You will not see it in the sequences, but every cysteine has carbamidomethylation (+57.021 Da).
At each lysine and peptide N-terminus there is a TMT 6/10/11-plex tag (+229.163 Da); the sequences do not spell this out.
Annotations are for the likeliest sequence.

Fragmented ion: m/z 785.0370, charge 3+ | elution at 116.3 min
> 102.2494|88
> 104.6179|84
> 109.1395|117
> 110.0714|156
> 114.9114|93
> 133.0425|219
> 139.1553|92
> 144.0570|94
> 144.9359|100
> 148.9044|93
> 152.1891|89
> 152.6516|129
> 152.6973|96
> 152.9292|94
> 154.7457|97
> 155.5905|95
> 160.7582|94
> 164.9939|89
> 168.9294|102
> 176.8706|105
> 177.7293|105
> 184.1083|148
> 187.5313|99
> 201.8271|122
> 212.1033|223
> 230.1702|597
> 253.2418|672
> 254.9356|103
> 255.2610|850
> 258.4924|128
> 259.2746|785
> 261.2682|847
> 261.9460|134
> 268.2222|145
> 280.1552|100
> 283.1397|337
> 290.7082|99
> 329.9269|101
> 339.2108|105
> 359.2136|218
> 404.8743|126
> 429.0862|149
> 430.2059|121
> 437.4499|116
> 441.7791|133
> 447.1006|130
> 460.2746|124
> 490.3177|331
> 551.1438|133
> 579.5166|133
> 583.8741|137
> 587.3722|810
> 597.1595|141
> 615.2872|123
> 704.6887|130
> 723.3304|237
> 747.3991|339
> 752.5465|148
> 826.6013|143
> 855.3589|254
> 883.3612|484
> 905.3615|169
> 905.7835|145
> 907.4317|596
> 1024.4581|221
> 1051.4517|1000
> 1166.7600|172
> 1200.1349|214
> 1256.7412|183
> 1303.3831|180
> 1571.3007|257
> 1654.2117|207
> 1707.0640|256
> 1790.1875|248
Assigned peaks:
ion	m/z
b7	1051.4517
y4	587.3722
whole tag	230.1702
y6	907.4317
b5	883.3612
y5	747.3991
int APN	283.1397
y3	490.3177
b4	723.3304
int PGG	212.1033
imm(C(cam))	133.0425
b1	359.2136
Leading candidate: EFGCCPAPNAICCPGGK
Posterior probability: 0.99
Modified residues: only the fixed ones; Precursor mass error: +0.1 ppm; Measured neutral mass: 2352.089 Da

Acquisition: The sample was sourced from Mytilus galloprovincialis. Recorded for this sample: run type: fraction series; material: gills; mixed conditions: control, solvent control (acetone) and TDCPP 10 µg/L at 7 and 28 days; extract: high pH reversed-phase peptide fraction; fraction: fraction 5. Digestion of the proteins employed trypsin. Instrument | LTQ Orbitrap Elite.